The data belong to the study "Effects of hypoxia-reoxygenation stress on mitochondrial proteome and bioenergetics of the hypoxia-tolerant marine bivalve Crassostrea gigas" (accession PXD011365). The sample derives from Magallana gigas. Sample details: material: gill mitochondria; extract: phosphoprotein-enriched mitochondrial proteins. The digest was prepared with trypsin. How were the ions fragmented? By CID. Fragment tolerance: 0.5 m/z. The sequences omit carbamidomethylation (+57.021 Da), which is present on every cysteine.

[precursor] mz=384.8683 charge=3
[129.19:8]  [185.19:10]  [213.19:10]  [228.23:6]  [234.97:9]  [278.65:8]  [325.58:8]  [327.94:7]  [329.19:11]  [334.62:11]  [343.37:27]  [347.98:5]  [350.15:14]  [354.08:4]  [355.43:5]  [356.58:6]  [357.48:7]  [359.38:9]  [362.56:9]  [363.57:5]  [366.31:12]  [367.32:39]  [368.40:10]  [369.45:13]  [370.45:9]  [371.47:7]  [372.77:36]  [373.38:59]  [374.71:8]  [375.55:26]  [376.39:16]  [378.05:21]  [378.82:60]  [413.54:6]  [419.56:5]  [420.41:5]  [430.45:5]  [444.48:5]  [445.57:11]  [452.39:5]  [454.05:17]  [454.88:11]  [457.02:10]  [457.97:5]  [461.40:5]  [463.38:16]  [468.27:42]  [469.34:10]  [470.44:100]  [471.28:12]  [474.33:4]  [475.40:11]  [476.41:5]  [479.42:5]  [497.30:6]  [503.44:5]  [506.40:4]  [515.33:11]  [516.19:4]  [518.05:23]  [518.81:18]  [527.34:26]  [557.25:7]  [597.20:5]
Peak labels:
367.32 → y3 +YGK
468.27 → y4 +T
597.20 → y5 +E
463.38 → y8^2 +VND
527.34 → y9^2 +K
228.23 → b2 +VK
278.65 → b5^2 +VND
343.37 → b6^2 +E
475.40 → b8^2 +TY
350.15 → y3-17
378.82 → precursor-18^3
368.40 → y3 iso1
469.34 → y4 iso1
ID: VKVNDETYGK [near certain]
Modifications: none; Molecular formula: C50H81N13O18; Calculated mass: 1151.5823 Da; Explained intensity: 30%; Backbone bonds with an ion: 6 of 9; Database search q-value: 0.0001; Measured neutral mass: 1151.583 Da; Stretches of unproven order: V3-D5, G9-K10